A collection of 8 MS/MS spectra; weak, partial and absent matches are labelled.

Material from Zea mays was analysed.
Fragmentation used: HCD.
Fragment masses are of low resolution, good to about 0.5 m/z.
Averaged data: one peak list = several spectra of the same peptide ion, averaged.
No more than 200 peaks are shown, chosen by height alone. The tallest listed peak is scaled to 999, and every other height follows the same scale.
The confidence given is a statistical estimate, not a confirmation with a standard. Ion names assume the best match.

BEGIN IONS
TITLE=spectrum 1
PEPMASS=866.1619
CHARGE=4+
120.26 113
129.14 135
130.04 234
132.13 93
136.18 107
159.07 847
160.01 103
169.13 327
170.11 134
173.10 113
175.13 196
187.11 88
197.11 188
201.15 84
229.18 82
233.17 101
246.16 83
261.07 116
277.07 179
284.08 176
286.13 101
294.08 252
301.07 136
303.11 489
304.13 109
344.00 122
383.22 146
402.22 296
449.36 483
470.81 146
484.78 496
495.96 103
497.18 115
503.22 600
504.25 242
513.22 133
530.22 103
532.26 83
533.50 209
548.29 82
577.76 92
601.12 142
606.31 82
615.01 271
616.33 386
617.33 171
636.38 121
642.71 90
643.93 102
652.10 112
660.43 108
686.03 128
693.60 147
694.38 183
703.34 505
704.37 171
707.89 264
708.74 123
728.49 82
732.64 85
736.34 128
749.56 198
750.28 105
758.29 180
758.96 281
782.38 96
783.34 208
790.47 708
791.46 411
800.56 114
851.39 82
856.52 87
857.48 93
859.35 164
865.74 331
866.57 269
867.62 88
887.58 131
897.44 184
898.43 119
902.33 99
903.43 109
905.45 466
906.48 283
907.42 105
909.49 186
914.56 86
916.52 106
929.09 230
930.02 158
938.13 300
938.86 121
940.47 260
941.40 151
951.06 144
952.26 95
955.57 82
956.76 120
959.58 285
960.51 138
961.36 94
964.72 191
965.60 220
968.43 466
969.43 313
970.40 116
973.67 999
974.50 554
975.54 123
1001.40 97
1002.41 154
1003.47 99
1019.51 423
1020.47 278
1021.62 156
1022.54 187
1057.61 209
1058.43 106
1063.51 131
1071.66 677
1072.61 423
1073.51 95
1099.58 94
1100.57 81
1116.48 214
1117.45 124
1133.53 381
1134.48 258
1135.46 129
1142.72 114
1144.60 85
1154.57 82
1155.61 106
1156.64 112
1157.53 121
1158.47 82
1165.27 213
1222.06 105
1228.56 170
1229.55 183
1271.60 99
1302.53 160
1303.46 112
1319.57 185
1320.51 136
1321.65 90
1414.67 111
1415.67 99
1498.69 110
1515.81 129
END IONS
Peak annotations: y(1) +R 175.13 | y(2) +A 246.16 | y(3) +G 303.11 | y(4) +V 402.22 | y(5) +T 503.22 | y(6) +L 616.33 | y(7) +S 703.34 | y(8) +S 790.47 | y(9) +D 905.45 | y(10) +N 1019.51 | y(11) +N(deam) 1134.48 | b(2) +HR 294.08 | b(6) 636.38 | b(7) +F 783.34 | b(8) +N 897.44 | b(8)++ 449.36 | b(9) +A 968.43 | b(9)++ 484.78 | b(11) +PY 1228.56 | b(11)++ 615.01 | b(12) +W 1414.67 | b(12)++ 707.89 | b(13)++ +T 758.29 | b(16)++ +TNS 909.49 | b(17)++ +G 938.13 | b(18)++ +A 973.67 | b(20)++ +PV 1071.66 | b(22)++ +WN(deam) 1222.06 | y(3)-NH3 286.13 | y(10)-NH3 1002.41 | y(11)-H2O 1116.48 | y(12)-H2O 1302.53 | b(2)-NH3 277.07 | a(9) 940.47 | b(13)-NH3 or y(14)-H2O 1498.69 | Imm-Y 136.18 | Imm-W 159.07 | y(5) M+1 504.25 | y(6) M+1 617.33 | y(7) M+1 704.37 | y(8) M+1 791.46 | b(8) M+1 898.43 | y(9) M+1 906.48 | b(9) M+1 969.43 | y(10)-NH3 M+1 1003.47 | y(10) M+1 1020.47 | y(11) M+1 1135.46 | y(12)-H2O M+1 1303.46 | b(12) M+1 1415.67
Interpretation: HRPSSAFNAPYWTTNSGAPVWN(deam)NDSSLTVGAR (low) / HRPSSAFNAPYWTTNSGAPVWNN(deam)DSSLTVGAR (very low) / HRPSSAFNAPYWTTN(deam)SGAPVWNNDSSLTVGAR (very low)
The site of the modification is ambiguous.

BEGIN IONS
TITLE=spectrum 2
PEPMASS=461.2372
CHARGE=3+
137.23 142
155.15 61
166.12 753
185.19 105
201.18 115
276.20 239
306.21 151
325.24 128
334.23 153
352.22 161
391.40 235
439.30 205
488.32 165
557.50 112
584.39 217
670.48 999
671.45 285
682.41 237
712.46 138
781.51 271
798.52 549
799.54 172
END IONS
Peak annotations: y(6) 670.48 | y(7) +Q 798.52 | b(5) 584.39 | b(6) +Q 712.46 | y(4)-NH3 439.30 | y(7)-NH3 781.51 | y(10)-H2O++ 557.50 | y(6) M+1 671.45 | y(7) M+1 799.54
Interpretation: IHDAFQTLHGSR (low)

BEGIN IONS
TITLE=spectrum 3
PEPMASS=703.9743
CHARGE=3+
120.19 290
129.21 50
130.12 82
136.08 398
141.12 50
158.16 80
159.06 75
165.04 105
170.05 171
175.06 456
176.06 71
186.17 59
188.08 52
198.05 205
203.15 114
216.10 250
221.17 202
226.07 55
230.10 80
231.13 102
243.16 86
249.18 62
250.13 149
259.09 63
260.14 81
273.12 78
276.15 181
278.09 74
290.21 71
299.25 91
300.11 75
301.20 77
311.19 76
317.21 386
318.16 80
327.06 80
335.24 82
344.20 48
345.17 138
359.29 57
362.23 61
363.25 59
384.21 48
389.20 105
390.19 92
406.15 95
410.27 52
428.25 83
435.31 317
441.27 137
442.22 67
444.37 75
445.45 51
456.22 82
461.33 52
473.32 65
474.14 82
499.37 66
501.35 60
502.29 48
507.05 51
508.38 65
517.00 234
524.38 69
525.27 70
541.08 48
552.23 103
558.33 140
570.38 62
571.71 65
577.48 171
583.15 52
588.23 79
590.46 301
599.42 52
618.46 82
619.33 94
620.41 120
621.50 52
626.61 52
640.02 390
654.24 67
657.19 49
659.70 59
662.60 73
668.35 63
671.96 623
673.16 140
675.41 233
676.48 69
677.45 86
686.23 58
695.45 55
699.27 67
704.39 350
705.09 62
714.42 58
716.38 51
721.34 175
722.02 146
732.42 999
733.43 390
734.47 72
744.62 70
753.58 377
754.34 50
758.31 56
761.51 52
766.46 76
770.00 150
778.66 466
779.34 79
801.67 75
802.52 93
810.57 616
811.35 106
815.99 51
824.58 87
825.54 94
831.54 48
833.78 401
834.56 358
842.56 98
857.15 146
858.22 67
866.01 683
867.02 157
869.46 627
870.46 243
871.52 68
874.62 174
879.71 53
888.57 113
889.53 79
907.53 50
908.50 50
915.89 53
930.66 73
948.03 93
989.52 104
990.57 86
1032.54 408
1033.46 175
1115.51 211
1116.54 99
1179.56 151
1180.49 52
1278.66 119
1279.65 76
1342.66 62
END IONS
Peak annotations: y(1) +R 175.06 | y(2) +D 290.21 | y(5) +TNL 618.46 | y(6) +G 675.41 | y(7) +G 732.42 | y(8) +H 869.46 | y(8)++ 435.31 | y(9) +Y 1032.54 | y(9)++ 517.00 | y(10) +M(ox) 1179.56 | y(10)++ 590.46 | y(11) +Y 1342.66 | y(11)++ 671.96 | y(12)++ +Y 753.58 | y(13)++ +N 810.57 | y(14)++ +Q 874.62 | y(15)++ +F 948.03 | b(3) +GGT 216.10 | y(1)-NH3 158.16 | y(2)-NH3 273.12 | y(7)-H2O 714.42 | b(3)-H2O 198.05 | b(6)-NH3 588.23 | a(4) 335.24 | b(4)-H2O or y(9)+++ 345.17 | Imm-F 120.19 | Imm-Y 136.08 | y(6) M+1 676.48 | y(7) M+1 733.43 | y(8) M+1 870.46 | y(9) M+1 1033.46 | y(10) M+1 1180.49
Interpretation: GGTFQNYYM(ox)YHGGTNLDR (high)

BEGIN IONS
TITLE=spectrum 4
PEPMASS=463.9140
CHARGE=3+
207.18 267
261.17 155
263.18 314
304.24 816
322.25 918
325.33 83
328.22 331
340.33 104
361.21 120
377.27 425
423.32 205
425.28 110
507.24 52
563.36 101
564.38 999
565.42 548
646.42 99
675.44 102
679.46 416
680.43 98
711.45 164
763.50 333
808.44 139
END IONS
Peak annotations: y(5) 565.42 | y(6) +N 679.46 | y(6)++ 340.33 | b(3) +HAI 322.25 | b(5) +QN 564.38 | b(6) +F 711.45 | b(3)-H2O 304.24 | b(7)-NH3 808.44 | y(6) M+1 680.43
Interpretation: HAIQNFNVYVGK (fairly high)

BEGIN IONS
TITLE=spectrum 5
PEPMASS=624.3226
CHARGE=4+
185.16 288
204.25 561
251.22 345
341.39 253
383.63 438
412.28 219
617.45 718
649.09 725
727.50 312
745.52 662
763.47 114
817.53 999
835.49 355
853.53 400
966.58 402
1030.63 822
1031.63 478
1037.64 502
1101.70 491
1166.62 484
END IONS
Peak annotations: y(2) +GK 204.25 | y(6) 617.45 | y(7) +Q 745.52 | y(10) +TIA 1030.63 | y(11) +A 1101.70 | b(2) +HL 251.22 | b(8) 853.53 | b(9) +L 966.58 | b(10) +A 1037.64 | b(11) +E 1166.62 | b(8)-H2O 835.49 | y(10) M+1 1031.63
Interpretation: HLSHAYGSLAEQVATIAQNEGLGK (fairly high)

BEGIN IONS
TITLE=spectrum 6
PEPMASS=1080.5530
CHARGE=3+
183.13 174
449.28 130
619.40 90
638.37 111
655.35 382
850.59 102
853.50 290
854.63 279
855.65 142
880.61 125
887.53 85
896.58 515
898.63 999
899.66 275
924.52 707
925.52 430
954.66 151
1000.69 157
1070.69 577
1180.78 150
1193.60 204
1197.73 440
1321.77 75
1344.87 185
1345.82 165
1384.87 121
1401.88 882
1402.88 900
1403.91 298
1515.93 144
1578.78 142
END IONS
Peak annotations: y(9)++ 449.28 | y(12) +QAT 1197.73 | y(13) +F 1344.87 | y(14) +G 1401.88 | b(8) 853.50 | b(9) +A 924.52 | b(12) +PGD 1193.60 | b(16) 1578.78 | y(12)-NH3 1180.78 | y(14)-NH3 1384.87 | a(14) 1321.77 | b(9) M+1 925.52 | y(13) M+1 1345.82 | y(14) M+1 1402.88
Interpretation: IDDRAPANAPGDGVNDFIGFQATPIAVTAGLR (fairly high)

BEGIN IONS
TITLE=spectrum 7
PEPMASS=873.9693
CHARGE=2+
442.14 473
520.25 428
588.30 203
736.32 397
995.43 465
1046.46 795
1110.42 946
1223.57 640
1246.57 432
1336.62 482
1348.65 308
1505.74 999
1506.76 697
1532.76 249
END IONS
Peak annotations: y(4) 520.25 | y(6) +Q(deam)S 736.32 | y(7)++ +F 442.14 | y(8) +Y 1046.46 | y(10) +SI 1246.57 | y(13) +SAT 1505.74 | b(6) 588.30 | y(13) M+1 1506.76
Interpretation: KISATSIYFQ(deam)SLPYK (high)

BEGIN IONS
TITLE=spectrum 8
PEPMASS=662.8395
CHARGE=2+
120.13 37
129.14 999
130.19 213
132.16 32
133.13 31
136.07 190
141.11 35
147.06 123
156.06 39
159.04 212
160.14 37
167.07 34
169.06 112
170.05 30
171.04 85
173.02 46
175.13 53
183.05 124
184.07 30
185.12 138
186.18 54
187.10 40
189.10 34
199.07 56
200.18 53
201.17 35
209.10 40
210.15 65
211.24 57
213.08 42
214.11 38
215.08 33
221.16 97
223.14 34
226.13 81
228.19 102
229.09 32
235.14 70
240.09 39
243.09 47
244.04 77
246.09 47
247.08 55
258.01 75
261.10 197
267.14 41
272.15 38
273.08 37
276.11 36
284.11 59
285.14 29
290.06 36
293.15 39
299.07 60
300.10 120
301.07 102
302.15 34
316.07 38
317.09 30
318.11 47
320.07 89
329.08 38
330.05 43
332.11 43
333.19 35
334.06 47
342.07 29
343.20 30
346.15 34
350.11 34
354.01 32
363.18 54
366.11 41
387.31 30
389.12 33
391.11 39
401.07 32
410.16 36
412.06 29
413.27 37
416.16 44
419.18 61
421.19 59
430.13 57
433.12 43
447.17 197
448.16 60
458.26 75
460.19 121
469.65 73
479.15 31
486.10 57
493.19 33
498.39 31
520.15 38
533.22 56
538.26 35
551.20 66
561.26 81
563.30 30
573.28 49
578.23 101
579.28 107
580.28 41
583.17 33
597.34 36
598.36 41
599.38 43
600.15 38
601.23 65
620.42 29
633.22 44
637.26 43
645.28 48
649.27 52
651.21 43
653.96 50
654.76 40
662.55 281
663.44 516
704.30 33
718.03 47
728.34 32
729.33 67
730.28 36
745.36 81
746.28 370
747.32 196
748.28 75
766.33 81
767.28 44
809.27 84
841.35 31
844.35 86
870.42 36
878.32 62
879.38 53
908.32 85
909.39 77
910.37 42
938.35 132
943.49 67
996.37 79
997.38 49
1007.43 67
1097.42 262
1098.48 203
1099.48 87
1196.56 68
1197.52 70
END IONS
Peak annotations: y(1) +K 147.06 | y(2) +N 261.10 | y(3) +W 447.17 | y(4) +M 578.23 | y(5) +A 649.27 | y(6) +P 746.28 | y(8) +SY 996.37 | y(9) +T 1097.42 | y(10) +V 1196.56 | b(2) +KV 228.19 | b(3) +T 329.08 | b(4) +S 416.16 | b(5) +Y 579.28 | b(8) +PAM 878.32 | y(1)-H2O 129.14 | y(2)-H2O 243.09 | y(2)-NH3 244.04 | y(3)-NH3 430.13 | b(2)-H2O 210.15 | b(5)-H2O 561.26 | Imm-Y 136.07 | Imm-W 159.04 | y(3) M+1 448.16 | b(5) M+1 580.28 | y(8) M+1 997.38 | y(9) M+1 1098.48
Interpretation: KVTSYPAMWNK (high)